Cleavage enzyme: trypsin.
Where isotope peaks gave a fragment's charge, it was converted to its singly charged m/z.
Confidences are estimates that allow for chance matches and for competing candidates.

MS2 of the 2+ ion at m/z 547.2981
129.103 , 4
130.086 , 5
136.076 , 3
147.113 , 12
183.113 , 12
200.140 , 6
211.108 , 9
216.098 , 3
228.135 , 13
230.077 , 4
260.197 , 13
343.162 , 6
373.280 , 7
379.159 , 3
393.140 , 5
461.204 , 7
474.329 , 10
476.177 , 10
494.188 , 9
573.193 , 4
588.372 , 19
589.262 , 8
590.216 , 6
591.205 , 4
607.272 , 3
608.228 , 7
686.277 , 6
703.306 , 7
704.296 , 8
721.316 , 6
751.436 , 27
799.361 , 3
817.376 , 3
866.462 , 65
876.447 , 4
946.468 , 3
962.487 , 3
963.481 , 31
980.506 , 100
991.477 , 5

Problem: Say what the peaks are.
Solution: {"129.103": "y1-H2O", "130.086": "y1-NH3", "136.076": "immonium Y", "147.113": "y1", "200.140": "a2", "211.108": "b2-NH3", "216.098": "int. NT", "228.135": "b2", "230.077": "int. ND", "260.197": "y2", "343.162": "b3", "373.280": "y3", "379.159": "int. YNT", "393.140": "int. NDY", "474.329": "y4", "494.188": "int. DYNT", "588.372": "y5", "703.306": "b6-H2O", "704.296": "b6-NH3", "721.316": "b6", "751.436": "y6", "817.376": "b7-NH3", "866.462": "y7", "962.487": "y8-H2O", "963.481": "y8-NH3", "980.506": "y8"}

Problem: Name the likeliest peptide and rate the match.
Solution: INDYNTIIK 99%

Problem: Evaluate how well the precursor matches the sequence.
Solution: The deviation from the calculated m/z of 547.2980 is +0.1 ppm.

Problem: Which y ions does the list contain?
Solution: y1, y2, y3, y4, y5, y6, y7 and y8.